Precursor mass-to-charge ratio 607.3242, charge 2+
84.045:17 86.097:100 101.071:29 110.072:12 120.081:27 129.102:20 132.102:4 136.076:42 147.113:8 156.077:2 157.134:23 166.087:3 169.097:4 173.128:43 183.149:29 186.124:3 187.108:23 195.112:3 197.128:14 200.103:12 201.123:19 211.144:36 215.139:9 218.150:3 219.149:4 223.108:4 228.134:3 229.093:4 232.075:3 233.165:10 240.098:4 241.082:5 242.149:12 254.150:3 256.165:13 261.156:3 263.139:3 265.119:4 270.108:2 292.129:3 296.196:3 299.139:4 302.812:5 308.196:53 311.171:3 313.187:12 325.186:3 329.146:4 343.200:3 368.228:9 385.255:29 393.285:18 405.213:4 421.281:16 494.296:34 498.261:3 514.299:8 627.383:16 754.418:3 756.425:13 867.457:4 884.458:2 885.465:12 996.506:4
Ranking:
#1 SLQEELEPLR (99%)
Modifications: none; Monoisotopic mass: 1212.6350 Da; Bond coverage: 6 of 9; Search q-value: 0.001; Source protein: Heat shock protein 104 (HSP104, P31539); Specificity: one end was not made by the enzyme
Fragment matches: 84.045 immonium E-H2O; 86.097 immonium L/I; 101.071 immonium Q; 173.128 a_2; 201.123 b_2; 311.171 b_3-H2O; 368.228 y_3-NH3; 385.255 y_3; 498.261 y_8-H2O++; 514.299 y_4; 627.383 y_5; 756.425 y_6; 867.457 y_7-H2O; 885.465 y_7; 996.506 y_8-NH3

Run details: The sample comes from Saccharomyces cerevisiae. Cells lysed by sonication in ProteaseMAX, reduced, alkylated, trypsin digested, desalted on Oasis HLB. Nano LC C18 (120 min gradient) on Q Exactive HF, DDA top 15. The sample: medium: YPD. The peptides result from digestion with trypsin. For these measurements the instrument was Q Exactive HF.